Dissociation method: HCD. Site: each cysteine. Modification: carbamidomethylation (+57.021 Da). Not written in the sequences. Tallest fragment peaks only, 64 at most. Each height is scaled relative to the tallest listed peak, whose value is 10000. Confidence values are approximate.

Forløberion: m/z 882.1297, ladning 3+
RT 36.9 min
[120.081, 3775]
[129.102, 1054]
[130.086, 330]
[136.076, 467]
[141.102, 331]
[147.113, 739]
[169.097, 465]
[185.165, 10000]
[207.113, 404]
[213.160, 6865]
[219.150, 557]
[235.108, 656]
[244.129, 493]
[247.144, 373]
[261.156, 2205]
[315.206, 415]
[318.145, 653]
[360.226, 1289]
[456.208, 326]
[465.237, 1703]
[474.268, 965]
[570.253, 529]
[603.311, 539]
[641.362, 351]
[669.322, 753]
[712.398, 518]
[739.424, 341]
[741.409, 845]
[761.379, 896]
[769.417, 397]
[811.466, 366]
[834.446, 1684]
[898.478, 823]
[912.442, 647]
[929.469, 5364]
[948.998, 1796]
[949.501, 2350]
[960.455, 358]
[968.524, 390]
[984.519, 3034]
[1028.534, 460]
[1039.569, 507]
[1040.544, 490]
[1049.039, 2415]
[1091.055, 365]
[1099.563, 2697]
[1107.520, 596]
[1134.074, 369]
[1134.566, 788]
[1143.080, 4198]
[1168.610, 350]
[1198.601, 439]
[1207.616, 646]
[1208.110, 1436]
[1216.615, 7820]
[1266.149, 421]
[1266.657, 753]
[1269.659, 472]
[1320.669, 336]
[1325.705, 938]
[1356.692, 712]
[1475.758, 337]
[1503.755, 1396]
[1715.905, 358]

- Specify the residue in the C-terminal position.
  K, that is, lysine.

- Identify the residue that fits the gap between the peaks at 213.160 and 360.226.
  Peak-to-peak difference 147.066; matches phenylalanine (F), residue mass 147.068.

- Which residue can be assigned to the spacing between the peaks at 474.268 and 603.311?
  Here the gap is 129.043, a match for glutamate (E) with its residue mass of 129.043.

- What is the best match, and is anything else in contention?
  IVFSTEATQWRPSLVPASAENVNK
Match probability: 99%
Other possibilities: none

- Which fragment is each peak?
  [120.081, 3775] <imm. F>
[129.102, 1054] <y1-H2O>
[130.086, 330] <y1-NH3>
[136.076, 467] <?>
[141.102, 331] <int PA-CO>
[147.113, 739] <y1>
[169.097, 465] <int PA>
[185.165, 10000] <a2>
[207.113, 404] <int FS-CO>
[213.160, 6865] <b2>
[219.150, 557] <int VF-CO>
[235.108, 656] <int FS>
[244.129, 493] <y2-NH3>
[247.144, 373] <int VF>
[261.156, 2205] <y2>
[315.206, 415] <?>
[318.145, 653] <?>
[360.226, 1289] <b3>
[456.208, 326] <int PASAE>
[465.237, 1703] <y9 2+>
[474.268, 965] <y4>
[570.253, 529] <int PASAEN>
[603.311, 539] <y5>
[641.362, 351] <?>
[669.322, 753] <?>
[712.398, 518] <?>
[739.424, 341] <?>
[741.409, 845] <y14 2+>
[761.379, 896] <y7>
[769.417, 397] <?>
[811.466, 366] <?>
[834.446, 1684] <y15 2+>
[898.478, 823] <y16 2+>
[912.442, 647] <y9-NH3>
[929.469, 5364] <y9>
[948.998, 1796] <y17 2+>
[949.501, 2350] <y17 2+ M+1>
[960.455, 358] <?>
[968.524, 390] <?>
[984.519, 3034] <y18 2+>
[1028.534, 460] <y10>
[1039.569, 507] <?>
[1040.544, 490] <?>
[1049.039, 2415] <y19 2+>
[1091.055, 365] <y20-NH3 2+>
[1099.563, 2697] <y20 2+>
[1107.520, 596] <?>
[1134.074, 369] <b21-H2O 2+>
[1134.566, 788] <b21-NH3 2+>
[1143.080, 4198] <b21 2+>
[1168.610, 350] <?>
[1198.601, 439] <?>
[1207.616, 646] <y22-H2O 2+>
[1208.110, 1436] <y22-NH3 2+>
[1216.615, 7820] <y22 2+>
[1266.149, 421] <y23 2+>
[1266.657, 753] <y23 2+ M+1>
[1269.659, 472] <?>
[1320.669, 336] <?>
[1325.705, 938] <y13>
[1356.692, 712] <?>
[1475.758, 337] <a13>
[1503.755, 1396] <b13>
[1715.905, 358] <b15>

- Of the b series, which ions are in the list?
  b2, b3, b13, b15 and b21.

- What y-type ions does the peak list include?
  y1, y2, y4, y5, y7, y9, y10, y13, y14, y15, y16, y17, y18, y19, y20, y22 and y23.

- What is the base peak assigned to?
  The identity of the m/z 185.165 peak is a2: the first 2 residues (IV), charge 1+, minus CO.